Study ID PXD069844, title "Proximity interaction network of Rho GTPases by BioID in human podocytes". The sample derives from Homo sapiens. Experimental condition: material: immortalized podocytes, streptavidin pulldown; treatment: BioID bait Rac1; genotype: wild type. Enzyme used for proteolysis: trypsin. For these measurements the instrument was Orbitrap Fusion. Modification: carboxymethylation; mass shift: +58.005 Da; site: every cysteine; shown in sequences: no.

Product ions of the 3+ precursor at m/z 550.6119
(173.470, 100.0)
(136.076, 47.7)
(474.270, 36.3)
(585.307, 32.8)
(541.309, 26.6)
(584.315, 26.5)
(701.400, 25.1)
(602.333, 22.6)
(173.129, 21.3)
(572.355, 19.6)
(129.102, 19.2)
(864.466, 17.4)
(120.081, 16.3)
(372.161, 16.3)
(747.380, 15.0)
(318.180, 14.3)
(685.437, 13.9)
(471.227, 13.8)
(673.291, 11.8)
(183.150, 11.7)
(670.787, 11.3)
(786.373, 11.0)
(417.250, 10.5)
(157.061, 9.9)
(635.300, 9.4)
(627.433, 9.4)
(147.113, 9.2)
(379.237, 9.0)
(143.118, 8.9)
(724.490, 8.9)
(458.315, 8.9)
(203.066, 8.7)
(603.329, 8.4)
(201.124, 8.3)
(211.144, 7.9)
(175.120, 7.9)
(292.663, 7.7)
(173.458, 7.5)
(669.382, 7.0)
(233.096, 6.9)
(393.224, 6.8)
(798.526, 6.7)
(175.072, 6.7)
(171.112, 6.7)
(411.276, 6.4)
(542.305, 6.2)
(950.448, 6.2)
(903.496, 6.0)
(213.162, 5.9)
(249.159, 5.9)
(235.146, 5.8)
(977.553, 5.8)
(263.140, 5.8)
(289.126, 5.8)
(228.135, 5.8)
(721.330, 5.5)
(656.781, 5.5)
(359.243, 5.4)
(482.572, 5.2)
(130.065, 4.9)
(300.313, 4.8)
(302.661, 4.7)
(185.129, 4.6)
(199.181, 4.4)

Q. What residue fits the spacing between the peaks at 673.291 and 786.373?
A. The observed gap, 113.082, agrees with the residue mass of leucine or isoleucine (L/I), 113.084.

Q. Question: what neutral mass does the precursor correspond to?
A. Neutral mass = 3 × (m/z − 1.00728) = 1648.814 Da.

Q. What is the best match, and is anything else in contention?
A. SDPICVLYVQGVGNK (confidence 0.99)

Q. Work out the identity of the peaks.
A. 136.08 Y immonium, 474.27 y5, 585.31 y6-17, 584.32 int PICVL, 701.40 y7, 602.33 y6, 129.10 y1-18, 864.47 y8, 372.16 int PIC, 747.38 int PICVLY, 318.18 y3, 471.23 int PICV, 673.29 b6, 786.37 b7, 417.25 y4, 147.11 y1, 203.07 b2, 175.07 a2, 977.55 y9

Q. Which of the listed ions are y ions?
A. y1, y3, y4, y5, y6, y7, y8 and y9.

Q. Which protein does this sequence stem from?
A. Copine-8 (CPNE8, Q86YQ8), residues 44 to 58.

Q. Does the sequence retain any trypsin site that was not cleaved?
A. Missed sites: 0.

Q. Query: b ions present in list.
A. b2, b6 and b7.